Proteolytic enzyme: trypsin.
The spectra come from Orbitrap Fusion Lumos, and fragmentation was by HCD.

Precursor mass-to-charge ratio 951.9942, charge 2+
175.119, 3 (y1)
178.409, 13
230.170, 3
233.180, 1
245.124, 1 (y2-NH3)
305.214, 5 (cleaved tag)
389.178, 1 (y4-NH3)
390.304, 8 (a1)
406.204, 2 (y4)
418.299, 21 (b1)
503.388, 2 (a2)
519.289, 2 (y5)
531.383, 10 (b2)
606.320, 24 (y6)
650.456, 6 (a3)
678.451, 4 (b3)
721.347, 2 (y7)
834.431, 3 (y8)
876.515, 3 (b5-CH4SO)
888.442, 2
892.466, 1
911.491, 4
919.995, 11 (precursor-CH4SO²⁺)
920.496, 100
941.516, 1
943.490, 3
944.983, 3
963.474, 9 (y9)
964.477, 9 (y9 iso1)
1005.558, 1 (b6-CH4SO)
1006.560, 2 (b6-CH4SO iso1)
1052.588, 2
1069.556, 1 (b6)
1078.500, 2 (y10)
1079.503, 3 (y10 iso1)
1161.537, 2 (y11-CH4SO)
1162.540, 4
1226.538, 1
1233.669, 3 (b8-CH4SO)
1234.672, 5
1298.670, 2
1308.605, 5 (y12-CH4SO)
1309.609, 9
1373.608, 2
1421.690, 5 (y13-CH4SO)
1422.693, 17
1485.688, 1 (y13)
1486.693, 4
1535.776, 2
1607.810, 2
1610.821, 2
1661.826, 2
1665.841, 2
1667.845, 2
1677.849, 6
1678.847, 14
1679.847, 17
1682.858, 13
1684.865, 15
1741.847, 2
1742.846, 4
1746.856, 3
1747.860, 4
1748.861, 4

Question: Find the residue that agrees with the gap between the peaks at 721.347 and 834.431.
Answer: gap=113.084; residue=leucine or isoleucine (L/I); residue mass=113.084

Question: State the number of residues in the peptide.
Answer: Number of residues: 14.

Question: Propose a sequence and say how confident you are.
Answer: (tmtpro)-IIFM(ox)DEIDSIGSSR (very strong)

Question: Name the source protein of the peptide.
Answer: 26S proteasome regulatory subunit 8 (PSMC5, P62195), residues 245 to 258.